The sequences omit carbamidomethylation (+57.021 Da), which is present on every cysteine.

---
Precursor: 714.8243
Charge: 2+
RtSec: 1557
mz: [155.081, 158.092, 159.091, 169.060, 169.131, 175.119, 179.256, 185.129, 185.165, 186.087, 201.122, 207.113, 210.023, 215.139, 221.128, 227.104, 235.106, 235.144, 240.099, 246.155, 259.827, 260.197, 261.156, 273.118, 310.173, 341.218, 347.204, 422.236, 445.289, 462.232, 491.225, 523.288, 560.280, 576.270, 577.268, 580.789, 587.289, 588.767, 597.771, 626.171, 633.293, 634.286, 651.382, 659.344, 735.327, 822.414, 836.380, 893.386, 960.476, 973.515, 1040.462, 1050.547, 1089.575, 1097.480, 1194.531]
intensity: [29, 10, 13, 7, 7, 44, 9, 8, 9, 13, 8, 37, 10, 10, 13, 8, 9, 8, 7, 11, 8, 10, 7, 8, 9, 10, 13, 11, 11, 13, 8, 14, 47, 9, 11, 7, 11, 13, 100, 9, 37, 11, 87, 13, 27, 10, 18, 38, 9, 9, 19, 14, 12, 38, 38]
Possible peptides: {"SFPGFGTTGDDTAR": "secure"}
Calculated monoisotopic mass: 1427.6317 Da; Bonds covered: 12 of 13; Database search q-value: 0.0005; Observed mass: 1427.634 Da; Peptide ends: one end was not made by the enzyme; Stretches of unproven order: S1-F2
Annotated peaks: 155.08 is internal PG | 158.09 is y1-NH3 | 175.12 is y1 | 207.11 is a2 | 235.11 is b2 | 246.16 is y2 | 347.20 is y3 | 462.23 is y4 | 577.27 is y5 | 588.77 is y12-H2O++ | 597.77 is y12++ | 634.29 is y6 | 735.33 is y7 | 836.38 is y8 | 893.39 is y9 | 1040.46 is y10 | 1097.48 is y11 | 1194.53 is y12

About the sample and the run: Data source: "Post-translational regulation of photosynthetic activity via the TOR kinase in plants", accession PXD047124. The sample originates from Nicotiana benthamiana. Sample conditions: material: leaf; treatment: biotin labelling; time: 30 min; extract: streptavidin enrichment of biotinylated proteins. Enzymatic digestion was performed using trypsin. MS2 spectra: HCD, acquired on Q Exactive.